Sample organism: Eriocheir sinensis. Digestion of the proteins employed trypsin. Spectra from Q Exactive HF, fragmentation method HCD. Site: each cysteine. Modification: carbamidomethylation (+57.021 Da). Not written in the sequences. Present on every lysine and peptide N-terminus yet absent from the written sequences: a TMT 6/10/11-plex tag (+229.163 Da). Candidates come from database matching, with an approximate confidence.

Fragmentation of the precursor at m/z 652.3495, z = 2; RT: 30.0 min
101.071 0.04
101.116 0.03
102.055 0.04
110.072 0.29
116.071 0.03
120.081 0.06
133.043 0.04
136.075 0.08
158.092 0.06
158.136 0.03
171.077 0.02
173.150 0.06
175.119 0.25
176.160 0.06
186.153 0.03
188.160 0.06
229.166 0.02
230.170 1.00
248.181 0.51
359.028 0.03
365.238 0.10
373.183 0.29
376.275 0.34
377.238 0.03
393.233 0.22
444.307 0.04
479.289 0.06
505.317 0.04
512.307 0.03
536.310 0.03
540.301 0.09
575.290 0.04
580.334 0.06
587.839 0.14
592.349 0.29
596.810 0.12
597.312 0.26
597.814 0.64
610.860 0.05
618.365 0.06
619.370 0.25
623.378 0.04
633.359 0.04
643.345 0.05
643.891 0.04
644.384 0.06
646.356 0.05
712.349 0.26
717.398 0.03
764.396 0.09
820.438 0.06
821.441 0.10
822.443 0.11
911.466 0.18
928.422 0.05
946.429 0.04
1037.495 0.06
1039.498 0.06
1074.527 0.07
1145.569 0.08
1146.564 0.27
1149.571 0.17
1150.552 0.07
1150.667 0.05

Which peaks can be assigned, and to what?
[(230.170, "intact tag"), (376.275, "y1"), (592.349, "y3"), (712.349, "b4"), (764.396, "y5"), (540.301, "b2"), (136.075, "imm Y"), (120.081, "imm F"), (643.345, "prec-H2O++"), (928.422, "b6"), (505.317, "y2"), (102.055, "imm E"), (512.307, "a2"), (377.238, "b1")]

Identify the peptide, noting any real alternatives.
FYGDSEK (prob. 98%)

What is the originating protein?
Calreticulin (A0A193DUV8), residues 54 to 60.

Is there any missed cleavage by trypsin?
There are none.

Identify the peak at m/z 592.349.
The m/z 592.349 peak is y3, meaning the last 3 residues (SEK), charge 1+.